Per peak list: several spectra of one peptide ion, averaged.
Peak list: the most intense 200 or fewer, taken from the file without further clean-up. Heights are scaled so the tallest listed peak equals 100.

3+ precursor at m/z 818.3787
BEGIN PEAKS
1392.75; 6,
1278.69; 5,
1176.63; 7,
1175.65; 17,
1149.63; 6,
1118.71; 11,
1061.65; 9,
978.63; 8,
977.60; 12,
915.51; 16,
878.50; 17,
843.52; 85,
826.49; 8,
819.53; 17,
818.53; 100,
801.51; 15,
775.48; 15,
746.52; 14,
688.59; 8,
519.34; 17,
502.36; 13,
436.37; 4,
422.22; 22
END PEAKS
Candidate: KYGQDATNVGDEGGFAPNIQEN[+0.9840]K, probability 50%; else KYGQDATNVGDEGGFAPNIQ[+0.9840]ENK, probability 25%; else KYGQDATNVGDEGGFAPN[+0.9840]IQENK, probability 15%
The site of the modification is ambiguous.
Ion assignments for the first candidate: 422.22 [y7 2+], 502.36 [y4-NH3], 519.34 [y4], 746.52 [y6], 826.49 [y7-NH3], 843.52 [y7], 878.50 [b8], 977.60 [b9], 978.63 [b9 iso1], 1061.65 [y9], 1118.71 [y10], 1149.63 [b11], 1175.65 [y11], 1176.63 [y11 iso1], 1278.69 [b12], 1392.75 [b14]

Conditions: Sample from Zea mays. The method of fragmentation was HCD. Expect fragment mass errors of up to 0.5 m/z.